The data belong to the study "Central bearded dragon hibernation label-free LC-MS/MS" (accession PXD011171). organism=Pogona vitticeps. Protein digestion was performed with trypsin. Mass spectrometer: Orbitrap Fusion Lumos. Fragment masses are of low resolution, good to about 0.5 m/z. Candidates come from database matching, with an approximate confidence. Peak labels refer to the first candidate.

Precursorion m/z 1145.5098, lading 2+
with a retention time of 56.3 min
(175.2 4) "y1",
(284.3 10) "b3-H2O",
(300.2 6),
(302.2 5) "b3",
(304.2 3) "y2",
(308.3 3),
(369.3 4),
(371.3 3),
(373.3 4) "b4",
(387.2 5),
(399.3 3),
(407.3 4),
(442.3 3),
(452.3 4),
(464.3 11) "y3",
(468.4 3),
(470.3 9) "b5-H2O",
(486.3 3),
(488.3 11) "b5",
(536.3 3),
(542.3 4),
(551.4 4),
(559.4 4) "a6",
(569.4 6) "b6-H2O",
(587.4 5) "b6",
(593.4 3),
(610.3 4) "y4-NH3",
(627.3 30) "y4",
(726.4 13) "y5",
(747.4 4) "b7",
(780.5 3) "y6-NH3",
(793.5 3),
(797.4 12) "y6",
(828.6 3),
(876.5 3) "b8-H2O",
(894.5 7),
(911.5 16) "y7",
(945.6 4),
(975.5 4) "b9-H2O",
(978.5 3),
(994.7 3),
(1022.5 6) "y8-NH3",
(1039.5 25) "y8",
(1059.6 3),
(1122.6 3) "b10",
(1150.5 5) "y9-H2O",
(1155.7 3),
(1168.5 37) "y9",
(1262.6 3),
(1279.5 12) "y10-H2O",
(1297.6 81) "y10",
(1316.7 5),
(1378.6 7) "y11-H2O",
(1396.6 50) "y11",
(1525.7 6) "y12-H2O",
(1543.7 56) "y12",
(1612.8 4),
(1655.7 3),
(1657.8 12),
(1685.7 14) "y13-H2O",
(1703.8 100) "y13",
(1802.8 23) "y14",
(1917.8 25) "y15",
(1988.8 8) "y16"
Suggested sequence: TSLADVC[Carbamidomethyl]FVEEQNAVYC[Carbamidomethyl]ER
Probability: 99%
Other candidates: none
Monoisotopic mass: 2289.0042 Da
Explained intensity: 85%
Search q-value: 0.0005
From protein: LIM domain-binding protein 3 isoform X1 (LDB3, A0A6J0ULN4)
Protein positions: 650-668
Taxon: Pogona vitticeps